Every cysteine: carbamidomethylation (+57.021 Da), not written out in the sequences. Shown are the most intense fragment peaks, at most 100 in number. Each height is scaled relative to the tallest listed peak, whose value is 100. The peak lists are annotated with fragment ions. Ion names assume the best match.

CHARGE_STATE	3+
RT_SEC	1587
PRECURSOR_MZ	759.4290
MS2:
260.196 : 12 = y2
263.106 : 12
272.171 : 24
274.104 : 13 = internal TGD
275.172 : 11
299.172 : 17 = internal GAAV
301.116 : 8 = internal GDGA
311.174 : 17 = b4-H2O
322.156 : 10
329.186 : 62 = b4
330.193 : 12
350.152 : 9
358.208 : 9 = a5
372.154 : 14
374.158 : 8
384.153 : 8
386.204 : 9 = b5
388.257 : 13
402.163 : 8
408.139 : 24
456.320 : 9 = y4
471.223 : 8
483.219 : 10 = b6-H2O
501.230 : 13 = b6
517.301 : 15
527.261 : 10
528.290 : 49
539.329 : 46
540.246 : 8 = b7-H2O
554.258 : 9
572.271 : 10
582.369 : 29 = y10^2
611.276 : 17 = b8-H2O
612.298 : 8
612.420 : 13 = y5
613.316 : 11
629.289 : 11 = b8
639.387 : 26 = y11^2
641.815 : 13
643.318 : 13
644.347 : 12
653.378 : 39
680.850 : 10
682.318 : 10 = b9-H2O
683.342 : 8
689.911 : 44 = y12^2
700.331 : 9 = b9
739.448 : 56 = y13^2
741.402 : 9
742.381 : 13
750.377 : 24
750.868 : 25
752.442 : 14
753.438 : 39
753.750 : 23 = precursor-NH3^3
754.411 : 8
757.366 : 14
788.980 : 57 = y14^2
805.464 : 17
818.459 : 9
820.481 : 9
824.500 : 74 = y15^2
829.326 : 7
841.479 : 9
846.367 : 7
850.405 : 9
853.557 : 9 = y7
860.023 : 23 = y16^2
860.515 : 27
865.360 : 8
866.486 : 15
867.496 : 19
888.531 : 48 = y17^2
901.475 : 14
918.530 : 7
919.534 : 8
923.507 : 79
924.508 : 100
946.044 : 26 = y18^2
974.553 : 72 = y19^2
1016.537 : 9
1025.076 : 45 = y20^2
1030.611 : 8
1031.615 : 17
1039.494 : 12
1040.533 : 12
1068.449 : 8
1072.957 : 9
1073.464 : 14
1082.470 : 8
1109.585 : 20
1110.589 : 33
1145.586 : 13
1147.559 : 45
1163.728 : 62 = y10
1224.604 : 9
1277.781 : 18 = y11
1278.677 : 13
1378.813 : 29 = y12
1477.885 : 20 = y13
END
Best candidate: GGLTGDGAAVVTNPNVQLRPVLK
Assignment confidence: very high, 99%
Alternatives: none found
Precursor error: +0.2 ppm
Bond coverage: 15 of 22
Protein: SNF2/helicase domain protein (MXAN_2258, Q1DA44)
Organism: Myxococcus xanthus
Order not shown by the fragments: G1-L3, P14-V16, Q17-L18, P20-V21, L22-K23

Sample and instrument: Species: Myxococcus xanthus DK 1622. The study asks how the phosphorylated single-domain response regulator EpsW activates exopolysaccharide biosynthesis in Myxococcus xanthus. It compares whole-cell proteomes of an epsW deletion mutant and wild type, and uses MiniTurbo proximity labelling (mTurbo-EpsW versus an sfGFP-mTurbo control) in wild type, difE and difD difG mutant backgrounds to find EpsW interaction partners. The proteins were cleaved with trypsin. Spectra were recorded on Orbitrap Exploris 480 using HCD fragmentation.